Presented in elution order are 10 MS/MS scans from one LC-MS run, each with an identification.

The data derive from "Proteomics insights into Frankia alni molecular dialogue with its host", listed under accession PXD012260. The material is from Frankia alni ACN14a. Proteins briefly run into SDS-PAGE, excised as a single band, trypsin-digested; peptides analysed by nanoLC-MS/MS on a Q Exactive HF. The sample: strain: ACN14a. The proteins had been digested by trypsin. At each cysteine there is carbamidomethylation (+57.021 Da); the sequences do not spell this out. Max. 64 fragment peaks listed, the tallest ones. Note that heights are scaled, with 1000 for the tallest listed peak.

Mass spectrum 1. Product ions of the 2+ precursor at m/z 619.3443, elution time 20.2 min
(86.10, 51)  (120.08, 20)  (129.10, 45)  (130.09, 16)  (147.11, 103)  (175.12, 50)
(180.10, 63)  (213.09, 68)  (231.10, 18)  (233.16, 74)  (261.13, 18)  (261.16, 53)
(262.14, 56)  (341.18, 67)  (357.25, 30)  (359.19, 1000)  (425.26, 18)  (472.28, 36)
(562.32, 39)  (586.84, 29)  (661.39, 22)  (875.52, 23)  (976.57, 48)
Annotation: 175.12 -> y(1)+, 425.26 -> y(3)+, 562.32 -> y(4)+, 661.39 -> y(5)+, 875.52 -> y(7)+, 976.57 -> y(8)+, 261.13 -> b(2)+, 86.10 -> Imm-L/I
Potential peptides:
#1 IM[+15.9949]TTLVHHLR selected as M+1 [very likely, 90%]
Intensity explained: 14% | Species: Frankia alni

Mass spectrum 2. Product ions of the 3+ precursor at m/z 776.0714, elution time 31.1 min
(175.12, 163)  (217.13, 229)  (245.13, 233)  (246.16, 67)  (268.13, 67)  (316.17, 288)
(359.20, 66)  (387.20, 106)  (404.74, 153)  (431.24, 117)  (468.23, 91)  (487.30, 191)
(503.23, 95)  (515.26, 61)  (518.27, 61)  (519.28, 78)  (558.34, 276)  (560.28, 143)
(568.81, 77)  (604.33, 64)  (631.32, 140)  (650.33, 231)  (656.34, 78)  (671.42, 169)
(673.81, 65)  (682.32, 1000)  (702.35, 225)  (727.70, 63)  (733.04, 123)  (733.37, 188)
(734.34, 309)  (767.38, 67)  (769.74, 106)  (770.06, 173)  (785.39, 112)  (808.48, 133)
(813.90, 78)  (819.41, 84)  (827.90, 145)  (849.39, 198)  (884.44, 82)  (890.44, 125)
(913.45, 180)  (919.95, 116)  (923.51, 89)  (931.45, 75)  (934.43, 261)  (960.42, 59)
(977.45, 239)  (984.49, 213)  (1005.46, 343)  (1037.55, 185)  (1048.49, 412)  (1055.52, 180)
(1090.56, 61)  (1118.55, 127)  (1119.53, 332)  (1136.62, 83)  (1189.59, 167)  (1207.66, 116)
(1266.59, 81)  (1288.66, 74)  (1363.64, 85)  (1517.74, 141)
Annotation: 487.30 -> y(4)+, 558.34 -> y(5)+, 671.42 -> y(6)+, 808.48 -> y(7)+, 404.74 -> y(7)++, 923.51 -> y(8)+, 1037.55 -> y(9)+, 519.28 -> y(9)++, 1136.62 -> y(10)+, 568.81 -> y(10)++, 1207.66 -> y(11)+, 604.33 -> y(11)++, 656.34 -> b(6)+, 819.41 -> b(7)+, 934.43 -> b(8)+, 1005.46 -> b(9)+, 503.23 -> b(9)++, 1118.55 -> b(10)+, 1189.59 -> b(11)+, 1288.66 -> b(12)+, 1517.74 -> b(14)+, 827.90 -> b(15)++, 884.44 -> b(16)++, 919.95 -> b(17)++, 1090.56 -> a(10)+, 769.74 -> parent-H2O+++, 770.06 -> parent-NH3+++
Potential peptides:
#1 RIEEAGYDAIAVNDHLAPSRK selected as M+1 [near certain, 99%]
Intensity explained: 36% | Species: Frankia alni

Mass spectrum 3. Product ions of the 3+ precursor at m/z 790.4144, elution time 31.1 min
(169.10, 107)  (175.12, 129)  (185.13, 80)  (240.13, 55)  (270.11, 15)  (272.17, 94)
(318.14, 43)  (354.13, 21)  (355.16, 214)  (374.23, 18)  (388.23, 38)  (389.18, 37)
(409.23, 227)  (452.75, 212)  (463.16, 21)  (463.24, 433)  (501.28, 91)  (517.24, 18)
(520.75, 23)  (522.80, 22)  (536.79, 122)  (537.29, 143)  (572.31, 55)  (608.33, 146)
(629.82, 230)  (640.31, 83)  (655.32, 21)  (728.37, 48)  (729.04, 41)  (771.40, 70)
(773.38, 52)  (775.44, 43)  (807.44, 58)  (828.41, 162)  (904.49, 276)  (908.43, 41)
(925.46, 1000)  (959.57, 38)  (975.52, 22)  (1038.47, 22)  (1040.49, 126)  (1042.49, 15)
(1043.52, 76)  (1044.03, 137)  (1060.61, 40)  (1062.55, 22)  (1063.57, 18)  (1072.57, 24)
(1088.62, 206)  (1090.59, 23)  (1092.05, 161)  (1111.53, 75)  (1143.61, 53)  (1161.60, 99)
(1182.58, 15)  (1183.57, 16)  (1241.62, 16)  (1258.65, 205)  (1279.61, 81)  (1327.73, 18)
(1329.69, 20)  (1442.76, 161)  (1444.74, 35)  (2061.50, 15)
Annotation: 175.12 -> y(1)+, 409.23 -> y(3)+, 537.29 -> y(4)+, 608.33 -> y(5)+, 771.40 -> y(6)+, 828.41 -> y(7)+, 925.46 -> y(8)+, 463.24 -> y(8)++, 1040.49 -> y(9)+, 520.75 -> y(9)++, 1111.53 -> y(10)+, 1182.58 -> y(11)+, 1279.61 -> y(12)+, 640.31 -> y(12)++, 1043.52 -> y(19)++, 1092.05 -> y(20)++, 728.37 -> y(20)+++, 185.13 -> b(2)+, 959.57 -> b(9)+, 1088.62 -> b(10)+, 1327.73 -> b(13)+, 1442.76 -> b(14)+, 908.43 -> y(8)-NH3+, 1060.61 -> a(10)+, 169.10 -> int. AP, 240.13 -> int. PAA, 270.11 -> int. DPG, 318.14 -> int. PGY, 355.16 -> int. PAAD, 389.18 -> int. PGYA, 517.24 -> int. PGYAQ, 1044.03 -> y(19)++ M+1
Potential peptides:
#1 IAPPVREPVEPAADPGYAQPHR selected as M+2 [near certain, 99%]
Intensity explained: 68% | Species: Frankia alni

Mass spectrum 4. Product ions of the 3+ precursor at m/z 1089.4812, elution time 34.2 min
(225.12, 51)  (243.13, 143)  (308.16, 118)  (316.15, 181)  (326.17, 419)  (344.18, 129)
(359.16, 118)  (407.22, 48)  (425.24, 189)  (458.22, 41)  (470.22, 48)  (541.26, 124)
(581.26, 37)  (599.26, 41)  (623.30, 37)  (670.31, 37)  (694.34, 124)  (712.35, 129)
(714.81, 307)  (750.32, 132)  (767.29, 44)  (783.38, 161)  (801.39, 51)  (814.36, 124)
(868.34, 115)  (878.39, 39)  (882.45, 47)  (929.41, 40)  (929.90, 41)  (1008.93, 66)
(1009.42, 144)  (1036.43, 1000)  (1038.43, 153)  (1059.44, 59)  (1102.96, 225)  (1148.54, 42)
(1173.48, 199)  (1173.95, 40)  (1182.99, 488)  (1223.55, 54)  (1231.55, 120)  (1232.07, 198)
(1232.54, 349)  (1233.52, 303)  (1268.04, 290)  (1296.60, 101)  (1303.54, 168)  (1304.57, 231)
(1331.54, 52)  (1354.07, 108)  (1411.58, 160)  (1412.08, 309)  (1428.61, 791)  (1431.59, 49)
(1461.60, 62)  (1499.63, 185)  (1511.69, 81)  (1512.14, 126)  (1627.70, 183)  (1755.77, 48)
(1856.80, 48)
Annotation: 767.29 -> y(7)+, 868.34 -> y(8)+, 1036.43 -> y(10)+, 1173.48 -> y(11)+, 1331.54 -> y(13)+, 1428.61 -> y(14)+, 714.81 -> y(14)++, 1499.63 -> y(15)+, 750.32 -> y(15)++, 1627.70 -> y(17)+, 814.36 -> y(17)++, 1755.77 -> y(19)+, 878.39 -> y(19)++, 1856.80 -> y(20)+, 1008.93 -> y(21)++, 1059.44 -> y(22)++, 1102.96 -> y(23)++, 1182.99 -> y(24)++, 1232.54 -> y(25)++, 1268.04 -> y(26)++, 1303.54 -> y(27)++, 1354.07 -> y(28)++, 1411.58 -> y(29)++, 243.13 -> b(2)+, 344.18 -> b(3)+, 801.39 -> b(8)+, 225.12 -> b(2)-H2O+, 326.17 -> b(3)-H2O+, 425.24 -> b(4)-H2O+, 712.35 -> b(7)-H2O+, 783.38 -> b(8)-H2O+, 882.45 -> b(9)-H2O+, 316.15 -> int. TVD, 359.16 -> int. DTAA, 1009.42 -> y(21)++ M+1, 1412.08 -> y(29)++ M+1
Potential peptides:
#1 EITVDTAAVCSTCTGAGAAPGTHPATCGTCGGR selected as M+2 [near certain, 99%]
Intensity explained: 76% | Species: Frankia alni

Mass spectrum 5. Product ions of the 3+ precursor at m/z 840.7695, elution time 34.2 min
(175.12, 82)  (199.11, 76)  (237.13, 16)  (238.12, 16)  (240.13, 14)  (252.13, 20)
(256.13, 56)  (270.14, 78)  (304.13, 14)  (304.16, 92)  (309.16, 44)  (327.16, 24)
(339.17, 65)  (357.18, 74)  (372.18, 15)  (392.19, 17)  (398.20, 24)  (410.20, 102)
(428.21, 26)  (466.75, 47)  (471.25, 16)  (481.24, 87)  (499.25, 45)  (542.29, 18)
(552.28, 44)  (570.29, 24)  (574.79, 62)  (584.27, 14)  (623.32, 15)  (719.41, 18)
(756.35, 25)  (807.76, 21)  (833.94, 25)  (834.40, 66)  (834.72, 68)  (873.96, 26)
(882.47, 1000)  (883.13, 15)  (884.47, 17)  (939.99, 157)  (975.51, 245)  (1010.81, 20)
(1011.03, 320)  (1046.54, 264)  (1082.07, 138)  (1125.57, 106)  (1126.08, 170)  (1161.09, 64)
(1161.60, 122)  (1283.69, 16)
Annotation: 175.12 -> y(1)+, 304.16 -> y(2)+, 833.94 -> y(16)++, 882.47 -> y(17)++, 939.99 -> y(18)++, 975.51 -> y(19)++, 1011.03 -> y(20)++, 1046.54 -> y(21)++, 1082.07 -> y(22)++, 1125.57 -> y(23)++, 1161.09 -> y(24)++, 199.11 -> b(2)+, 270.14 -> b(3)+, 357.18 -> b(4)+, 428.21 -> b(5)+, 499.25 -> b(6)+, 570.29 -> b(7)+, 756.35 -> b(9)+, 584.27 -> y(5)-NH3+, 873.96 -> y(17)-NH3++, 252.13 -> b(3)-H2O+, 339.17 -> b(4)-H2O+, 410.20 -> b(5)-H2O+, 481.24 -> b(6)-H2O+, 552.28 -> b(7)-H2O+, 623.32 -> b(8)-H2O+, 471.25 -> a(6)+, 542.29 -> a(7)+, 238.12 -> int. PAS-H2O, 240.13 -> int. PAA, 256.13 -> int. PAS, 327.16 -> int. PASA, 398.20 -> int. PASAA, 1126.08 -> y(23)++ M+1, 1161.60 -> y(24)++ M+1
Potential peptides:
#1 TPASAAAADPAASAQVATRPLPAEER selected as M+1 [very likely, 90%]
Intensity explained: 89% | Species: Frankia alni

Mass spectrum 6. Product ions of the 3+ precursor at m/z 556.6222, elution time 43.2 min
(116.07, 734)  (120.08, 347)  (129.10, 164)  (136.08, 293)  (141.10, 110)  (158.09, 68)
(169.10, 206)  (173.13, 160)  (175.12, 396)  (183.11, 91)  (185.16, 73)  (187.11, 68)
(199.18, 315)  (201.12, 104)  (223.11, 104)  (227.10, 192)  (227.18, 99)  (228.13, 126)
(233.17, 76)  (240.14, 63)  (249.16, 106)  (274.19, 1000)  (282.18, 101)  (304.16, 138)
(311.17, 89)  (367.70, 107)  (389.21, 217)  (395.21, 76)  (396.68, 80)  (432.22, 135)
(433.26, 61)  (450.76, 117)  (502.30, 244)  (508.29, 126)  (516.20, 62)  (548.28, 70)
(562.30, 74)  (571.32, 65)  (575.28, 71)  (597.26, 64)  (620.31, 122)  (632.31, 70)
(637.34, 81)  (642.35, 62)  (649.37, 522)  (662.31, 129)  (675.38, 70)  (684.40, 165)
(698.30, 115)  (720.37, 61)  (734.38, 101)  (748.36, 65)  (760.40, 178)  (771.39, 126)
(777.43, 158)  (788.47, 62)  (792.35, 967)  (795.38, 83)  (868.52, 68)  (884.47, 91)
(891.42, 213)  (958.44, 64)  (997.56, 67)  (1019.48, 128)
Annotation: 175.12 -> y(1)+, 274.19 -> y(2)+, 389.21 -> y(3)+, 502.30 -> y(4)+, 649.37 -> y(5)+, 777.43 -> y(6)+, 433.26 -> b(3)+, 548.28 -> b(4)+, 792.35 -> b(6)+, 396.68 -> b(6)++, 891.42 -> b(7)+, 1019.48 -> b(8)+, 158.09 -> y(1)-NH3+, 760.40 -> y(6)-NH3+, 249.16 -> a(2)+, 228.13 -> int. VQ, 120.08 -> Imm-F, 136.08 -> Imm-Y
Potential peptides:
#1 YIRDEDVQFIDVR [very likely, 90%]
Mass error: +8.0 ppm | Intensity explained: 49%

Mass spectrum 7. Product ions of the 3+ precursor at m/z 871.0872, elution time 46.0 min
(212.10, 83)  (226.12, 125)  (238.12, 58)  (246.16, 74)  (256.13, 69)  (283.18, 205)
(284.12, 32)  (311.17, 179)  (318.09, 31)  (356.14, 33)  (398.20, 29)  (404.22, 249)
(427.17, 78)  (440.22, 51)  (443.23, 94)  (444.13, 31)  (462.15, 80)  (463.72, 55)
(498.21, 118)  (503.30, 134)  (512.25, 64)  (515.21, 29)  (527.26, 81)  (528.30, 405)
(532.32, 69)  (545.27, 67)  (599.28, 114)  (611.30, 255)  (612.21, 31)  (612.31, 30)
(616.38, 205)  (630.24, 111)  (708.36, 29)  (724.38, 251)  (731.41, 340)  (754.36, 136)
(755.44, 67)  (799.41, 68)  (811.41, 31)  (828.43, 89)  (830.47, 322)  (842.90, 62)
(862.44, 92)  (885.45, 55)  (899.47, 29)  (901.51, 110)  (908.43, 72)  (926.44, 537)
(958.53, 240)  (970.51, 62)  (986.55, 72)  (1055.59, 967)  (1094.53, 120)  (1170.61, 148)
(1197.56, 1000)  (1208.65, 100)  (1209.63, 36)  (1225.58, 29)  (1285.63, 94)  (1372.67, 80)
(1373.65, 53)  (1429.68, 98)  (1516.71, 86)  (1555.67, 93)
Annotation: 246.16 -> y(2)+, 404.22 -> y(4)+, 503.30 -> y(5)+, 616.38 -> y(6)+, 731.41 -> y(7)+, 830.47 -> y(8)+, 901.51 -> y(9)+, 958.53 -> y(10)+, 1055.59 -> y(11)+, 528.30 -> y(11)++, 1170.61 -> y(12)+, 1285.63 -> y(13)+, 1372.67 -> y(14)+, 1429.68 -> y(15)+, 1516.71 -> y(16)+, 842.90 -> y(18)++, 356.14 -> b(3)+, 427.17 -> b(4)+, 498.21 -> b(5)+, 611.30 -> b(6)+, 724.38 -> b(7)+, 811.41 -> b(8)+, 926.44 -> b(9)+, 463.72 -> b(9)++, 512.25 -> b(10)++, 1094.53 -> b(11)+, 1555.67 -> b(16)+, 862.44 -> b(9)-CH4SO+, 908.43 -> b(9)-H2O+, 226.12 -> int. PGA, 238.12 -> int. PAS-H2O, 256.13 -> int. PAS, 284.12 -> int. DPA, 318.09 -> int. SDD, 515.21 -> int. PASGSD
Potential peptides:
#1 M[+15.9949]AHAALISDPASGSDDPGAVDLVSAAR selected as M+1 [very likely, 95%]
Intensity explained: 65% | Species: Frankia alni

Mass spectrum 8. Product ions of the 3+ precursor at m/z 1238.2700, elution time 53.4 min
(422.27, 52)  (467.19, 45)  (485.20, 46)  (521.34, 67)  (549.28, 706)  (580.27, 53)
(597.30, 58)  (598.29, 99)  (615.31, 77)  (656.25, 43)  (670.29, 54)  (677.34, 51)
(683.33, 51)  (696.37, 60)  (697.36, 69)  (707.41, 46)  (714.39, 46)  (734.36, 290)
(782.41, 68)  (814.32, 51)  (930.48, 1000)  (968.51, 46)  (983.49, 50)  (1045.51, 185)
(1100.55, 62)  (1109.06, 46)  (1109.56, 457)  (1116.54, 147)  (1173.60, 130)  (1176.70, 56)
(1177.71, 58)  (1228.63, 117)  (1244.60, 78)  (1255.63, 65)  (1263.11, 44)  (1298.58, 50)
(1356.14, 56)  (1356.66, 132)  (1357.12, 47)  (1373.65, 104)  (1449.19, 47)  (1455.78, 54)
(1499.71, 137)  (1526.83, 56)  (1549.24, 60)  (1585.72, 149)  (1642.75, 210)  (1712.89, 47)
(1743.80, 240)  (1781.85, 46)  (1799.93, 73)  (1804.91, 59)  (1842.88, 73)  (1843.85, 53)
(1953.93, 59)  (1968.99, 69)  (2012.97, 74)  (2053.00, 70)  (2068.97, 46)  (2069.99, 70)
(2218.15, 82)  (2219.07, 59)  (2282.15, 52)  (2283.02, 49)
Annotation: 549.28 -> y(5)+, 677.34 -> y(6)+, 734.36 -> y(7)+, 930.48 -> y(9)+, 1045.51 -> y(10)+, 1116.54 -> y(11)+, 1244.60 -> y(12)+, 1373.65 -> y(13)+, 1585.72 -> y(15)+, 1642.75 -> y(16)+, 1743.80 -> y(17)+, 1842.88 -> y(18)+, 2012.97 -> y(20)+, 1263.11 -> y(25)++, 1356.14 -> y(27)++, 1449.19 -> y(28)++, 1499.71 -> y(29)++, 1549.24 -> y(30)++, 615.31 -> b(7)+, 714.39 -> b(8)+, 1968.99 -> b(20)+, 485.20 -> b(6)-NH3+, 597.30 -> b(7)-H2O+, 598.29 -> b(7)-NH3+, 696.37 -> b(8)-H2O+, 697.36 -> b(8)-NH3+, 983.49 -> b(10)-H2O+, 2053.00 -> b(21)-NH3+, 656.25 -> int. PDEQAD
Potential peptides:
#1 GTAASNLVTWSVKDGPDGLVTGPDEQADPVGQPGYGR selected as M+1 [near certain, 99%]
Intensity explained: 63% | Species: Frankia alni

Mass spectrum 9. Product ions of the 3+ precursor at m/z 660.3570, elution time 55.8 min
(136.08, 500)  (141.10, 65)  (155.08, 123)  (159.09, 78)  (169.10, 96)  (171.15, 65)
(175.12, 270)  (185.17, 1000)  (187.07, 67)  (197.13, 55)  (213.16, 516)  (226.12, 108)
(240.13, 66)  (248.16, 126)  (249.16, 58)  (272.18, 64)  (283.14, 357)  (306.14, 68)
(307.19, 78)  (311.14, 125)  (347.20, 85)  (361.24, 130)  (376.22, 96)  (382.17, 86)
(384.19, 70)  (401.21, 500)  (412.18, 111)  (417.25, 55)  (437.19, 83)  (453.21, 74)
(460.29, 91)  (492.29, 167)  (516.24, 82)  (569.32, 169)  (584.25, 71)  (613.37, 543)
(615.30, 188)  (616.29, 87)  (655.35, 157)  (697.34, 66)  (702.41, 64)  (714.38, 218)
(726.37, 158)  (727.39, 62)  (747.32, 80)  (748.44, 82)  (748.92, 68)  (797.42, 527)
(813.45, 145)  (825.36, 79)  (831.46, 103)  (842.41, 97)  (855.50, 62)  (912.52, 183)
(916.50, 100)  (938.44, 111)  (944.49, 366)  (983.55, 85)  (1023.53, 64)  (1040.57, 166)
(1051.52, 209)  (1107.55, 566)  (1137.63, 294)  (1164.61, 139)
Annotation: 175.12 -> y(1)+, 401.21 -> y(3)+, 516.24 -> y(4)+, 615.30 -> y(5)+, 714.38 -> y(6)+, 813.45 -> y(7)+, 311.14 -> b(2)+, 382.17 -> b(3)+, 825.36 -> b(7)+, 938.44 -> b(8)+, 1051.52 -> b(9)+, 1164.61 -> b(10)+, 384.19 -> y(3)-NH3+, 283.14 -> a(2)+, 1023.53 -> a(9)+, 136.08 -> Imm-Y
Potential peptides:
#1 FYAGRDDLLLVVVDPER selected as M+2 [near certain, 99%]
Intensity explained: 29% | Species: Frankia alni

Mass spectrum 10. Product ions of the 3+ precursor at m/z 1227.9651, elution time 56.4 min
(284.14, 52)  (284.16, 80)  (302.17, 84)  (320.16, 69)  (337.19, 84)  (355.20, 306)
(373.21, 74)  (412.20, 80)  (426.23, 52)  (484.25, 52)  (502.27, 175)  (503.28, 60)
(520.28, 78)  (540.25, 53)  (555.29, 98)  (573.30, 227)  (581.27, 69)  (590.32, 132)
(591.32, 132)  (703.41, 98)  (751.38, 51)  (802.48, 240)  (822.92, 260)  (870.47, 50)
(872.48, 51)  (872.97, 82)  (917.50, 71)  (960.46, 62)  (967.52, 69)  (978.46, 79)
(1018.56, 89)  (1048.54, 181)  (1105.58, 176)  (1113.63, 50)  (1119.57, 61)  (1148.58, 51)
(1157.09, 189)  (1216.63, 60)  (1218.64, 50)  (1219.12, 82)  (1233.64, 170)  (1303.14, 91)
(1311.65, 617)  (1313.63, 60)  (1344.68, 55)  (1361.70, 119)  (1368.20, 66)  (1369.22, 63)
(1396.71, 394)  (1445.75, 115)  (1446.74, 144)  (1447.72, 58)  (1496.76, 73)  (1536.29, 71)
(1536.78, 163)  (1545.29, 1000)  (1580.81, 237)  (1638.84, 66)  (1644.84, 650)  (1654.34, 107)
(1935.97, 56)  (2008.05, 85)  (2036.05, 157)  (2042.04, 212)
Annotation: 590.32 -> y(6)+, 703.41 -> y(7)+, 802.48 -> y(8)+, 917.50 -> y(9)+, 1018.56 -> y(10)+, 1105.58 -> y(11)+, 1233.64 -> y(12)+, 1361.70 -> y(13)+, 1644.84 -> y(15)+, 822.92 -> y(15)++, 2042.04 -> y(19)+, 1157.09 -> y(21)++, 1311.65 -> y(24)++, 1368.20 -> y(25)++, 1396.71 -> y(26)++, 1496.76 -> y(28)++, 1545.29 -> y(29)++, 1580.81 -> y(30)++, 1654.34 -> y(31)++, 302.17 -> b(3)+, 373.21 -> b(4)+, 520.28 -> b(5)+, 591.32 -> b(6)+, 1638.84 -> b(16)+, 2036.05 -> b(20)+, 1216.63 -> y(12)-NH3+, 1344.68 -> y(13)-NH3+, 1148.58 -> y(21)-NH3++, 1303.14 -> y(24)-NH3++, 1536.29 -> y(29)-H2O++, 284.16 -> b(3)-H2O+, 355.20 -> b(4)-H2O+, 502.27 -> b(5)-H2O+, 573.30 -> b(6)-H2O+, 870.47 -> b(9)-H2O+, 1536.78 -> b(29)-H2O++, 2008.05 -> a(20)+, 320.16 -> int. TAF, 412.20 -> int. PWQ, 581.27 -> int. PPDRD
Potential peptides:
#1 SLTAFAPTVGLPPDRDPNSVPWQQSTDVISTAVGR selected as M+2 [near certain, 99%]
Intensity explained: 80% | Species: Frankia alni